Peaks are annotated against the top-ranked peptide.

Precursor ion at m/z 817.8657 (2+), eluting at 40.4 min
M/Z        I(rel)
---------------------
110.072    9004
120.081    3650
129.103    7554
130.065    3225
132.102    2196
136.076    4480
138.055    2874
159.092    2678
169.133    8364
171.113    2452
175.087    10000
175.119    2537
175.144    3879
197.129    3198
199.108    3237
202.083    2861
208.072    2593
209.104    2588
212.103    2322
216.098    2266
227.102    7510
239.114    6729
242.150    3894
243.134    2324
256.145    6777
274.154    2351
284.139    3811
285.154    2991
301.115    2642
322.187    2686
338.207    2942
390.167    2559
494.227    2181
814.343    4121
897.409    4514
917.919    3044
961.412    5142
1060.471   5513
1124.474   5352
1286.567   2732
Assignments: {"175.119": "y1", "322.187": "y2", "814.343": "y6", "961.412": "y7", "1124.474": "y8", "171.113": "b2", "285.154": "b3", "897.409": "y7-CH4SO", "1060.471": "y8-CH4SO", "1286.567": "y10-CH4SO", "494.227": "b5-NH3", "390.167": "internal-PEY", "120.081": "F immonium", "136.076": "Y immonium"}
Matches:
- IGNPEYFTDM(ox)EFR (99%)
Modified residues: oxidation on M10; Chemical formula: C73H103N17O24S; Mass error: +5.3 ppm; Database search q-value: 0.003; Precursor neutral mass: 1633.717 Da; Order taken from the database: I1-G2, P4-E5, T8-E11

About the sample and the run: Enzyme used for proteolysis: trypsin. Note that the data were acquired on Q Exactive with HCD fragmentation.